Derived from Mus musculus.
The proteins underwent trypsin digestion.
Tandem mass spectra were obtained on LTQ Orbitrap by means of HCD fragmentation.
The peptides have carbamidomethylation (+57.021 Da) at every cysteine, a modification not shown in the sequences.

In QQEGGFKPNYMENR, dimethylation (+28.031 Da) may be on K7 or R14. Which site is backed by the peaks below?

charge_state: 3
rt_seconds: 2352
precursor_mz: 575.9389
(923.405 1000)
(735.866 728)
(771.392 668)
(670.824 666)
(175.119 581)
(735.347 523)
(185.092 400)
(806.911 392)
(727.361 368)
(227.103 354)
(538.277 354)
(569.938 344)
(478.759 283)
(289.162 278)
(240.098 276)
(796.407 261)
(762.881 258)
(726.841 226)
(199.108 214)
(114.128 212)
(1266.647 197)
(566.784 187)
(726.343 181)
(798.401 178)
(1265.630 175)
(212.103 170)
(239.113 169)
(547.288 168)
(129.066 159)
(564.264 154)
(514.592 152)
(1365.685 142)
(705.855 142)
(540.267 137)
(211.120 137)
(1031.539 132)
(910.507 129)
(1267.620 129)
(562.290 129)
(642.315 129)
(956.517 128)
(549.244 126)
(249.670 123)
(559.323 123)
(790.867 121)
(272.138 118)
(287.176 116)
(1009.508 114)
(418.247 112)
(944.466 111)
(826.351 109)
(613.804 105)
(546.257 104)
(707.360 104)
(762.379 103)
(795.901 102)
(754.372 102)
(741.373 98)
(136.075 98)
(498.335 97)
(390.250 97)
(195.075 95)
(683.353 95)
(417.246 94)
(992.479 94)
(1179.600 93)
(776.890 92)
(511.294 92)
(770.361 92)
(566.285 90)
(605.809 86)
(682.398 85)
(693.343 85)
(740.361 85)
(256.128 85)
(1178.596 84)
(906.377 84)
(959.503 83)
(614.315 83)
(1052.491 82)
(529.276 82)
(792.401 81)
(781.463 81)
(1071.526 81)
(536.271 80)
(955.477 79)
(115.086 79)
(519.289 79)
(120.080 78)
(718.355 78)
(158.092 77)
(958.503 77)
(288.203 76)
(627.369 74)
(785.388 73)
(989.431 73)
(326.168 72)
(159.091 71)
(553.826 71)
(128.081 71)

On the basis of y1 at 175.119, y2 at 289.162 and y7 at 923.405, the site that fits is K7, not R14. It sits on K7: QQEGGFK(me2)PNYMENR.

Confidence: probable
Explained peaks: 175.119 (y1), 289.162 (y2), 549.244 (y4), 826.351 (y6), 923.405 (y7), 540.267 (y8²⁺), 613.804 (y9²⁺), 642.315 (y10²⁺), 670.824 (y11²⁺), 735.347 (y12²⁺), 158.092 (y1-NH3), 272.138 (y2-NH3), 906.377 (y7-NH3), 726.343 (y12-H2O²⁺), 790.867 (y13-NH3²⁺), 239.113 (b2-H2O), 240.098 (b2-NH3), 785.388 (b7-H2O), 569.938 (p-H2O³⁺), 418.247 (int. GGFK(me2)), 120.080 (imm F), 136.075 (imm Y), 726.841 (y12-H2O²⁺ M+1)